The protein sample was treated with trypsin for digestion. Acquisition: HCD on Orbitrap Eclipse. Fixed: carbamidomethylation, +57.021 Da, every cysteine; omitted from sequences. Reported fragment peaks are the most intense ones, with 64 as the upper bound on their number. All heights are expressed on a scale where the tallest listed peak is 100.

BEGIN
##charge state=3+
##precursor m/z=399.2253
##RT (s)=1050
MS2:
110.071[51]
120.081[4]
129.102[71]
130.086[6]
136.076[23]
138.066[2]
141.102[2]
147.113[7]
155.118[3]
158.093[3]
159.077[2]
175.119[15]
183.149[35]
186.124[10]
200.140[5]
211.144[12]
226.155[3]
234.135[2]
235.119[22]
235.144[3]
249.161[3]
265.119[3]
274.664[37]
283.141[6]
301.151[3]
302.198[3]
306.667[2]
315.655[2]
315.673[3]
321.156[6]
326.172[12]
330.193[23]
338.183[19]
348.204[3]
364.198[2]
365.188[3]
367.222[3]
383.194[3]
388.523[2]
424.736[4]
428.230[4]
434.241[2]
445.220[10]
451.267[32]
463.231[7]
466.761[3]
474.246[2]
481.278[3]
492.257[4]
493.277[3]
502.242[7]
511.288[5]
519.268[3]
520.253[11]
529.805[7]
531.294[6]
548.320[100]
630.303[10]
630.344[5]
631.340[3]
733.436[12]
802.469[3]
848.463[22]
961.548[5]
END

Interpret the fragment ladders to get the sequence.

With a charge of 3+, the precursor at m/z 399.2253 amounts to 1194.654 Da as a neutral molecule.

y ladder as read from the C-terminus, with water plus a proton (19.018) as the base:
y1 175.119: +156.101 = R
y2 338.183: +163.064 = Y
y3 451.267: +113.084 = L/I
y4 548.320: +97.053 = P
y6 733.436: +185.116 = a gap (could be G + K, in either order)
y7 848.463: +115.027 = D
y8 961.548: +113.085 = L/I
Last y -> MH+ (whole peptide): 234.11 = a gap (could be A + Y, or F + S, or H + P, in either order)

The b ladder begins at 1.007 (a proton) and is read from the N-terminus:
b2 235.119: +234.112 = a gap (could be A + Y, or F + S, or H + P, in either order)
b3 348.204: +113.085 = L/I
b4 463.231: +115.027 = D
b5 520.253: +57.022 = G

Joining the ladders at b 520.253 and y 548.320: 128.10 = K

Together the steps give <gap 234.112>LDGKPLYR, with each open stretch written as its mass. I and L are not distinguished.

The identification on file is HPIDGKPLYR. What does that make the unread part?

234.112 Da is HP, whose residues add up to 234.112.
Peptide mass: 1194.651 Da (calculated).

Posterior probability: 99%
Assignments: 110.071 -> imm H, 136.076 -> imm Y, 158.093 -> y1-NH3, 175.119 -> y1, 183.149 -> internal PI-CO, 186.124 -> internal GK, 211.144 -> internal PI, 226.155 -> internal KP, 235.119 -> b2, 274.664 -> y4++, 301.151 -> internal DGK, 315.673 -> b6-H2O++, 321.156 -> y2-NH3, 326.172 -> internal PID, 330.193 -> b3-H2O, 338.183 -> y2, 348.204 -> b3, 364.198 -> b7-H2O++, 367.222 -> y6++, 383.194 -> internal PIDG, 424.736 -> y7++, 434.241 -> y3-NH3, 445.220 -> b4-H2O, 451.267 -> y3, 463.231 -> b4, 481.278 -> y8++, 492.257 -> a5, 502.242 -> b5-H2O, 511.288 -> internal PIDGK, 520.253 -> b5, 529.805 -> y9++, 531.294 -> y4-NH3, 548.320 -> y4, 733.436 -> y6, 848.463 -> y7, 961.548 -> y8